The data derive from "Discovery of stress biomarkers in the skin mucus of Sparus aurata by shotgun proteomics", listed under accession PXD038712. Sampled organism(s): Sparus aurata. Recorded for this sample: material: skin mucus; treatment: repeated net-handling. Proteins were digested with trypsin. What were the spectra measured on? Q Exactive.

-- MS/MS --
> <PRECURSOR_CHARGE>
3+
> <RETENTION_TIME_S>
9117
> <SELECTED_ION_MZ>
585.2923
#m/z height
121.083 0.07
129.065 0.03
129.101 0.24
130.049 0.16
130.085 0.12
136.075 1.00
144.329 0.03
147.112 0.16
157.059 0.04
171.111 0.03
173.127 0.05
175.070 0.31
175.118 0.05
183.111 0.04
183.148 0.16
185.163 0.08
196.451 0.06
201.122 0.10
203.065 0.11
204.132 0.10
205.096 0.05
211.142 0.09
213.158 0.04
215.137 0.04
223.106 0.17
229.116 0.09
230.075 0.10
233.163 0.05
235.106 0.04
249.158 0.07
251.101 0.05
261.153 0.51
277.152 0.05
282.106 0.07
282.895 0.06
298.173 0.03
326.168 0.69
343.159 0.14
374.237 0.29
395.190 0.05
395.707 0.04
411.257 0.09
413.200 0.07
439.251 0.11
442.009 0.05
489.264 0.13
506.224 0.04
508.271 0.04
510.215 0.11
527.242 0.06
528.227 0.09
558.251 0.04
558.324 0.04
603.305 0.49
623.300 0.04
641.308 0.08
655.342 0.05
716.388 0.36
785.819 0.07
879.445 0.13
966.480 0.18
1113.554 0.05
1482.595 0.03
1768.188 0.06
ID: DSPLDIFSYLNDIGGK (0.99)
Mods: none | Calculated mass: 1752.8570 Da | Error: -1.1 ppm | Intensity explained: 82% | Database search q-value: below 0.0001 | Protein: Argininosuccinate synthase (ASS1, A0A671YST2) | Position in protein: 244-259 | Species: Sparus aurata | Observed mass: 1752.855 Da | Residues the ladder does not order: D1-S2, P3-L4
Annotation:
129.101 → y(1)-H2O+
130.085 → y(1)-NH3+
136.075 → imm. Y
147.112 → y(1)+
171.111 → internal IG
175.070 → a(2)+
183.148 → internal PL-CO
201.122 → internal LD-CO
203.065 → b(2)+
204.132 → y(2)+
211.142 → internal PL
223.106 → internal SY-CO
229.116 → internal LD
230.075 → internal ND
235.106 → internal FS
249.158 → internal YL-CO
251.101 → internal SY
261.153 → y(3)+
277.152 → internal YL
282.106 → b(3)-H2O+
298.173 → internal SPL
326.168 → internal PLD
343.159 → internal LND
374.237 → y(4)+
395.190 → b(4)-H2O+
413.200 → b(4)+
439.251 → internal PLDI
489.264 → y(5)+
506.224 → internal YLND
510.215 → b(5)-H2O+
528.227 → b(5)+
603.305 → y(6)+
623.300 → b(6)-H2O+
641.308 → b(6)+
716.388 → y(7)+
879.445 → y(8)+
966.480 → y(9)+
1113.554 → y(10)+